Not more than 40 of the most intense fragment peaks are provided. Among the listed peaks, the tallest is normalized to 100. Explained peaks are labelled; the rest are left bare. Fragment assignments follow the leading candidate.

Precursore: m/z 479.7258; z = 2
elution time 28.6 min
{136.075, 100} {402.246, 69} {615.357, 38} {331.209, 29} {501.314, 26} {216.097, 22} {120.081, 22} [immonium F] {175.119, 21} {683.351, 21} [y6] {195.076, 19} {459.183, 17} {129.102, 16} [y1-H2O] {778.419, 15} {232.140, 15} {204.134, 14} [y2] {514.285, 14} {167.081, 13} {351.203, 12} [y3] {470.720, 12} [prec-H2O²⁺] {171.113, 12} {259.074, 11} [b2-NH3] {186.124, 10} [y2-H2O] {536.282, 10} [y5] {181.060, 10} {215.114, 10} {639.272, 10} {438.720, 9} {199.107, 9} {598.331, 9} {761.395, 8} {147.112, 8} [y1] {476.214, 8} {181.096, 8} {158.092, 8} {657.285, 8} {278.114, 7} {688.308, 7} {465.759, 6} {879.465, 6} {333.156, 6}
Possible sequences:
* QM(ox)FGQFGK (99%)
Mods: oxidation on M2
Molecular formula: C43H63N11O12S
Theoretical neutral mass: 957.4378 Da
Precursor error: -0.8 ppm
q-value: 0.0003
Residues whose order the peaks leave open: Q1-M2, G4-Q5
Likely also present: SQGGEPTYNVAVGR/3 at m/z 478.90, with y1 (175.119); b2 (216.097); y2 (232.140); y3 (331.209); y4 (402.246); b5 (459.183); y5 (501.314); y6 (615.357); b7 (657.285); y7 (778.419); y8 (879.465)

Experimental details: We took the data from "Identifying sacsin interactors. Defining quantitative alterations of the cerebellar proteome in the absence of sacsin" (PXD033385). The study covers Homo sapiens and Mus musculus. Sample conditions: strain: C57BL/6; material: cerebellum; genotype: wild type; extract: whole tissue lysate (8 M urea); method: Orbitrap Exploris 480. Proteolysis: trypsin. Fragmentation type: HCD.